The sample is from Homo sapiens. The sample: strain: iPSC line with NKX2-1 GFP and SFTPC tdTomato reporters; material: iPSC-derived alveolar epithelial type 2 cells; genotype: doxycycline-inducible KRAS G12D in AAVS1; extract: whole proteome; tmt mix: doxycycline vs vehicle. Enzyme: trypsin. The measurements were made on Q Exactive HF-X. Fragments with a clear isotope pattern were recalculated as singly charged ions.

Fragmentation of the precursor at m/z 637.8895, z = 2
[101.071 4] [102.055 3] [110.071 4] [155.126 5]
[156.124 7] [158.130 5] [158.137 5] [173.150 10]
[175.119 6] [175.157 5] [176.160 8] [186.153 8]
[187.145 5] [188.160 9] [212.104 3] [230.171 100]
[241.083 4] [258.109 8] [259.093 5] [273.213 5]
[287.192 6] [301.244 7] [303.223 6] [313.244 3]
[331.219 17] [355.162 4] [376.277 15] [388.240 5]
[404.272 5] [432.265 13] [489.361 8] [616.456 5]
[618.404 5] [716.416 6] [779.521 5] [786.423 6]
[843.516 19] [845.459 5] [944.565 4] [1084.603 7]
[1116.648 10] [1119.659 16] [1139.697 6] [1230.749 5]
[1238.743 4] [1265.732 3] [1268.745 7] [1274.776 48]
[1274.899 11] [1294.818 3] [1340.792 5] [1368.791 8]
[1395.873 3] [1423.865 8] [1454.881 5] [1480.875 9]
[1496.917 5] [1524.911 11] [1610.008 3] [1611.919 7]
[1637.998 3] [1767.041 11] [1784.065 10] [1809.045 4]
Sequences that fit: {"(+229.16)-TTPQELK(+229.16)": "80%", "(+229.16)-TTPQEIK(+229.16)": "15%"}
I/L variants: identical fragment masses.
Observed mass: 1273.764 Da
Peaks accounted for under the best match:
ion	m/z
y(1)	376.277
y(2)	489.361
y(3)	618.404
y(5)	843.516
y(6)	944.565
b(1)	331.219
b(2)	432.265
b(5)	786.423
a(1)	303.223
a(2)	404.272
precursor	1274.776
Q immonium	101.071
E immonium	102.055
intact tag	230.171